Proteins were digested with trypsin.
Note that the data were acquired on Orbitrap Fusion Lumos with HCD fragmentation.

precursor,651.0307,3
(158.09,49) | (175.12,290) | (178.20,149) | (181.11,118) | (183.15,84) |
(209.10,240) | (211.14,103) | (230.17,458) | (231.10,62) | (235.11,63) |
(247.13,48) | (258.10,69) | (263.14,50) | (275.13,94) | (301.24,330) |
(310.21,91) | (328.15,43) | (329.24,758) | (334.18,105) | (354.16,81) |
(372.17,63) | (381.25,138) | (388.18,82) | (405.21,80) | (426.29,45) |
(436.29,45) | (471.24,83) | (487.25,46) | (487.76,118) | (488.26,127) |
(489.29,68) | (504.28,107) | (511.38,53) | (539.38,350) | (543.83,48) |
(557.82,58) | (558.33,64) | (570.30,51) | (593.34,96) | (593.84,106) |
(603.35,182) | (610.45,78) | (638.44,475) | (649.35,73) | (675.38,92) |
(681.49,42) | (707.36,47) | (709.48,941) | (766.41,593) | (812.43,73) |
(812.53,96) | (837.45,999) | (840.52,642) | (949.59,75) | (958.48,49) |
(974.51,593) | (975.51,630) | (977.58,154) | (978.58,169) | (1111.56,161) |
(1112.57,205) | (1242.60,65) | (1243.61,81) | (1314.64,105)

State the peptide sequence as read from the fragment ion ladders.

At charge 3+, a precursor m/z of 651.0307 gives a neutral mass of 1950.070 Da.

In the y series, reading runs from the C-terminus and begins at water plus a proton (19.018):
y1 175.12: +156.10 = R
y3 405.21: +230.09 = a gap consistent with E + T, or M + V
y4 504.28: +99.07 = V
y5 603.35: +99.07 = V
y6 766.41: +163.06 = Y
y7 837.45: +71.04 = A
y8 974.51: +137.06 = H
y9 1111.56: +137.05 = H
y10 1242.60: +131.04 = M
Step from the final y ion to the whole peptide (MH+): 708.48 = a gap of unknown composition

Starting from a proton (1.007), the b series reads from the N-terminus:
b1 329.24: +328.23 = V with the terminal +229.16
b2 426.29: +97.05 = P
b3 539.38: +113.09 = L/I
b4 638.44: +99.06 = V
b5 709.48: +71.04 = A
b6 840.52: +131.04 = M
b7 977.58: +137.06 = H

These singly charged ions give only part of the sequence: [TMT6plex]-VPLVAMHHAYVV[gap 230.09]R. L stands for leucine or isoleucine, which have the same mass.

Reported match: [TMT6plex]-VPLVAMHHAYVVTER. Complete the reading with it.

- TE: calculated 230.090, observed 230.09
The whole peptide comes to 1950.071 Da, against 1950.070 measured.

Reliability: very high
What each peak is: y7 = 837.45, b5 = 709.48, b1 = 329.24, b6 = 840.52, y8 isotope = 975.51, y6 = 766.41, y8 = 974.51, b4 = 638.44, whole tag = 230.17, b3 = 539.38, a1 = 301.24, y1 = 175.12, int HA = 209.10, y9 isotope = 1112.57, y5 = 603.35, b7 isotope = 978.58, y9 = 1111.56, b7 = 977.58, int PLVA = 381.25, y8++ isotope = 488.26, y8++ = 487.76, int HA-CO = 181.11, y4 = 504.28, b9++ isotope = 593.84, int AYV = 334.18, int PL = 211.14, a6 = 812.53, b9++ = 593.34, int HH = 275.13, int PLV = 310.21, int PL-CO = 183.15, int HAYV = 471.24, y3-NH3 = 388.18, y10 isotope = 1243.61, y3 = 405.21, a4 = 610.45, a7 = 949.59, int PLVAMH = 649.35, b7++ = 489.29, y10 = 1242.60, b8++ isotope = 558.33, int HAY = 372.17, int AY = 235.11, int TE = 231.10, b8++ = 557.82, a3 = 511.38, int YV = 263.14, y1-NH3 = 158.09, int HH-CO = 247.13, y4-NH3 = 487.25, b2 = 426.29, a5 = 681.49